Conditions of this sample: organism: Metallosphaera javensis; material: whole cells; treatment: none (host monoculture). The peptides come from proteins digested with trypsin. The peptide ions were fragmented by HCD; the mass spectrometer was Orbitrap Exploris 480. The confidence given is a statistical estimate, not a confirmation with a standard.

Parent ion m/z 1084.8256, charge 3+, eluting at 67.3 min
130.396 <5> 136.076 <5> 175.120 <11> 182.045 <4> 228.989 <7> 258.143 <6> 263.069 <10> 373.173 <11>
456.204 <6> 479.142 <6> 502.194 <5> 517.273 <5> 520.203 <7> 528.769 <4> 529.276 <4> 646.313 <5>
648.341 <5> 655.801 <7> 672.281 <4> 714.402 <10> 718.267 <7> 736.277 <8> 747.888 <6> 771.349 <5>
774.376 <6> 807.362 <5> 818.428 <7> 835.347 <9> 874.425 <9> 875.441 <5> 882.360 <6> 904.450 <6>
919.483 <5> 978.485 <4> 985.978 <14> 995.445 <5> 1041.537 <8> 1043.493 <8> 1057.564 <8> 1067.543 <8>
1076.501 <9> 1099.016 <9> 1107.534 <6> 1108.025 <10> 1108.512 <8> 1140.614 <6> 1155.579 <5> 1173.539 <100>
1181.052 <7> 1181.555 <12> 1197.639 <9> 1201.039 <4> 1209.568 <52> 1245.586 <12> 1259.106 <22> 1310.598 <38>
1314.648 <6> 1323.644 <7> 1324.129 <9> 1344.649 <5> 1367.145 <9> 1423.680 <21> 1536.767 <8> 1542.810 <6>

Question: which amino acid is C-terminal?
Arginine (R)

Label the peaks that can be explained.
175.120 y(1)+ +R; 517.273 y(4)+ +NVE; 646.313 y(5)+ +E; 874.425 y(7)+ +VE; 1076.501 y(9)+ +SD; 1173.539 y(10)+ +P; 1310.598 y(11)+ +H; 655.801 y(11)++; 1423.680 y(12)+ +L; 1536.767 y(13)+ +I; 818.428 y(14)++ +V; 904.450 y(16)++ +GD; 985.978 y(17)++ +Y; 1043.493 y(18)++ +D; 1107.534 y(19)++ +Q; 1181.052 y(20)++ +F; 1209.568 y(21)++ +G; 835.347 b(8)+; 1099.016 y(19)-NH3++; 1201.039 y(21)-NH3++; 771.349 b(8)-CH4SO+; 263.069 int DM(+15.99); 479.142 int DM(+15.99)SE; 136.076 Imm-Y; 1181.555 y(20)++ M+1

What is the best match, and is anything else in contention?
SGVDM(+15.99)SEIGFQDYGDVILHPSDVEENVER
Confidence: 99%